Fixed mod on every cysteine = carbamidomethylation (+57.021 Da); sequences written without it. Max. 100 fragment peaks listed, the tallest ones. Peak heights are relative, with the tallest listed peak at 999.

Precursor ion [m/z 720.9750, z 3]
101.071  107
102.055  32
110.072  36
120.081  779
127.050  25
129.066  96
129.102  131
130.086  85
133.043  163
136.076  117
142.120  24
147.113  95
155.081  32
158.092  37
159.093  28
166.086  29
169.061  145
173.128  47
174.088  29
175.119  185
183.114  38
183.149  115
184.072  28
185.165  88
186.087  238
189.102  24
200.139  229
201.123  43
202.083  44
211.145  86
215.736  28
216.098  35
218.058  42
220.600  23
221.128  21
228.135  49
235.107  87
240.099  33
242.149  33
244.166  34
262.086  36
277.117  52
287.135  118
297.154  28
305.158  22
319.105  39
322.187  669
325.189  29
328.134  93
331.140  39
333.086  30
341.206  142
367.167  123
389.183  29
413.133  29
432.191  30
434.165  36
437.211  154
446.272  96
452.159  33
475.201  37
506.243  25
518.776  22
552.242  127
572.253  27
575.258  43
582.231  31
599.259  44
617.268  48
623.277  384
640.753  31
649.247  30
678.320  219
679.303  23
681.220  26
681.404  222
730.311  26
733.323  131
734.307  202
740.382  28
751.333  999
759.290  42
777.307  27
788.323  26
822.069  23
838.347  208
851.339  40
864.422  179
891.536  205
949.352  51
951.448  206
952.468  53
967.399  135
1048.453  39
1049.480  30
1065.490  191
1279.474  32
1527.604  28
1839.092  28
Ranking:
* GQTCGLCGN(+0.98)FNSIQADDFR (0.99)
Formula: C88H133N27O33S2; Calculated monoisotopic mass: 2159.9001 Da; Mass error: +1.4 ppm; Intensity explained: 62%; Cleavages seen: 14 of 18; Organism: Homo sapiens; Order not fixed by the main ion series: G1-Q2, C4-L6, G8-N9
Interpreted peaks:
175.12  y1
322.19  y2
437.21  y3
552.24  y4
623.28  y5
751.33  y6
864.42  y7
951.45  y8
1065.49  y9
186.09  b2
287.14  b3
617.27  b6
777.31  b7
949.35  b9
305.16  y2-NH3
733.32  y6-H2O
734.31  y6-NH3
367.17  y6-H2O 2+
1048.45  y9-NH3
1527.60  y13-NH3
169.06  b2-NH3
599.26  b6-H2O
759.29  b7-H2O
1279.47  b12-H2O
158.09  a2
173.13  int(SI-CO)
174.09  int(NS-CO)
183.11  int(SI-H2O)
184.07  int(NS-H2O)
201.12  int(SI)
202.08  int(NS)
218.06  int(CG)
242.15  int(IQ)
262.09  int(TC)
319.11  int(TCG)
331.14  int(CGL)
333.09  int(CGN(+0.98))
432.19  int(TCGL)
434.17  int(GN(+0.98)FN)
101.07  Q immonium
120.08  F immonium
133.04  C(cam) immonium

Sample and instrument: The sample under study is from Homo sapiens. Sample conditions: fraction: 02. The protease used was trypsin. Precursors were fragmented using HCD.